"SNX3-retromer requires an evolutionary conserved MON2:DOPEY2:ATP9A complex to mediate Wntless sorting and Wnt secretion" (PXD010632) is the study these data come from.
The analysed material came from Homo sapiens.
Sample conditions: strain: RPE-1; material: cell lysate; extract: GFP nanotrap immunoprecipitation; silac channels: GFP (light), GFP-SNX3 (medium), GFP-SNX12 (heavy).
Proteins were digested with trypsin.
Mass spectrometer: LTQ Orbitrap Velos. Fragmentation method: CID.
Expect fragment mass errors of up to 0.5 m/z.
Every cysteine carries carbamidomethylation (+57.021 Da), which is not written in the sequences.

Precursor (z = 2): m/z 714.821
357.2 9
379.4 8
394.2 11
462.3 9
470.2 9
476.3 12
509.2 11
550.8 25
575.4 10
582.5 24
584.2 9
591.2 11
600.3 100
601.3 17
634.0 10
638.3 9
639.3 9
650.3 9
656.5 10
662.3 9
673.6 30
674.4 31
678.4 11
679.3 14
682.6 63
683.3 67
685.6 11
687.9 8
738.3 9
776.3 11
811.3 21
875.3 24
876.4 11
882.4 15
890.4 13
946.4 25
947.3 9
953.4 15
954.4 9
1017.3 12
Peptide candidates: {"YTFAAHM[Oxidation]DGTYK[Label:13C(6)15N(2)]": "very strong, 99%"}
Theoretical neutral mass: 1427.6271 Da
Matched intensity: 22%
Cleavages seen: 6 of 11
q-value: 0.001
Protein: Transmembrane emp24 domain-containing protein 2 (TMED2, Q15363)
Protein positions: 80-91
Taxon: Homo sapiens
Residues whose order the peaks leave open: Y1-F3, G9-K12
Peak identities: b3-H2O+ (394.2); y4+ (476.3); y9++ (509.2); y5+ (591.2); y6+ (738.3); y7+ (875.3); y7+ 13C (876.4); y8+ (946.4); y8+ 13C (947.3); b8+ (953.4); b8+ 13C (954.4); y9+ (1017.3)